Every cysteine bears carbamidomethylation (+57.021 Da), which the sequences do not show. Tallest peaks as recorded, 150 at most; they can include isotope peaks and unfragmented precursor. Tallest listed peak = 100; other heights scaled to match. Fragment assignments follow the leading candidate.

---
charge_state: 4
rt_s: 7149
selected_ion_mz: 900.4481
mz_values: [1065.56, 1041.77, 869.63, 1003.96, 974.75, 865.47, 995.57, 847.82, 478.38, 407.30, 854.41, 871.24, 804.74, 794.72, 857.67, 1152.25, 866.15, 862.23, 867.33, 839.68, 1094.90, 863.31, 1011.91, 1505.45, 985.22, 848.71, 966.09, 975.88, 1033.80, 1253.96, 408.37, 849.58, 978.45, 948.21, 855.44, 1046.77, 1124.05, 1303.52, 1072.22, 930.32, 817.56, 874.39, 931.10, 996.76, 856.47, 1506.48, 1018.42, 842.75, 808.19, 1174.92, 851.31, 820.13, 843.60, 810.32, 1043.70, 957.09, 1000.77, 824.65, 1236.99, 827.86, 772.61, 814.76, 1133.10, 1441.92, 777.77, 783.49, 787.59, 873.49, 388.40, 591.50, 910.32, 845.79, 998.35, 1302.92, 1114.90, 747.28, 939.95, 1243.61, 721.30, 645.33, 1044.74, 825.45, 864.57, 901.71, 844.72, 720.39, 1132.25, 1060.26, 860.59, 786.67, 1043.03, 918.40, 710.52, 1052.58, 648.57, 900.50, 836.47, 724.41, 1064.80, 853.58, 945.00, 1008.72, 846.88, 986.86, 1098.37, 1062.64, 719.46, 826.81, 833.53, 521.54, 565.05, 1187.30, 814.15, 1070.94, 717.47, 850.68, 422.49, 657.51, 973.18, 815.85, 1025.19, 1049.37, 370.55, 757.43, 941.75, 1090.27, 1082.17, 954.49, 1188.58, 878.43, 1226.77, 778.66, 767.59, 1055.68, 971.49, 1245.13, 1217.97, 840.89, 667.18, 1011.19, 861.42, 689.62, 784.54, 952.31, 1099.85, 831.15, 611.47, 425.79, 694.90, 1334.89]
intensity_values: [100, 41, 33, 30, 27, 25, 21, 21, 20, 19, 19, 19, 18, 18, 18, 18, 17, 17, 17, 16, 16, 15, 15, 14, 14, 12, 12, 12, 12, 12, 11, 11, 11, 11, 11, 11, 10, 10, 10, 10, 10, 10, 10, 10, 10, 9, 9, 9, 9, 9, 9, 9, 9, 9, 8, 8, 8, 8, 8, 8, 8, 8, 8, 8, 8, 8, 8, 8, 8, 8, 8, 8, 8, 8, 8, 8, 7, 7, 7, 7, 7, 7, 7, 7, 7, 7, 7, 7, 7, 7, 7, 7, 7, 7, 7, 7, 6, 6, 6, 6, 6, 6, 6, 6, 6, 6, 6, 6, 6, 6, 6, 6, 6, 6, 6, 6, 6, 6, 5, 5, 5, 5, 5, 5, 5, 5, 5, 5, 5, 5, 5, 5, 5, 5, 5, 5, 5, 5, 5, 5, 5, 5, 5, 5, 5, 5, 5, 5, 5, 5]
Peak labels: 407.30 y3, 478.38 y4, 591.50 y5, 648.57 y6, 719.46 y7, 995.57 y9, 1011.91 y20²⁺, 1133.10 y22²⁺, 724.41 b6, 1334.89 b12, 974.75 b18²⁺, 1065.56 b20-H2O²⁺, 1018.42 b19²⁺ or b9-H2O, 996.76 y9 13C
Suggested sequence: ATYLDCIKAIANNEADAISLDGGQVFEAGLAPYK, probability 0.90
Molecular formula: C159H248N40O53S
Calculated mass: 3597.7661 Da
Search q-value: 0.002
Measured neutral mass: 3597.763 Da
Order not fixed by the main ion series: A1-C6, I7-N12, N13-E14, A15-I18, S19-V25, F26-E27, P32-K34

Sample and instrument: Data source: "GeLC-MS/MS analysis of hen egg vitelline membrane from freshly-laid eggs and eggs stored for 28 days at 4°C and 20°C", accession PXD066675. The biological material was derived from Gallus gallus. The study asks how the proteome of the hen egg vitelline membrane changes during 28 days of egg storage at 4 °C and at 20 °C. Membranes from freshly laid eggs and from stored eggs were pooled (six pools of four eggs per condition) and analysed by label-free GeLC-MS/MS in technical triplicate. Conditions of this sample: strain: Lohmann Tradition laying hens; material: egg vitelline membrane; time: 0 days (freshly laid); treatment: none (freshly laid). The sample was digested using trypsin. Analysis was carried out on LTQ Orbitrap Velos. The fragment scans are low resolution (about ±0.5 m/z).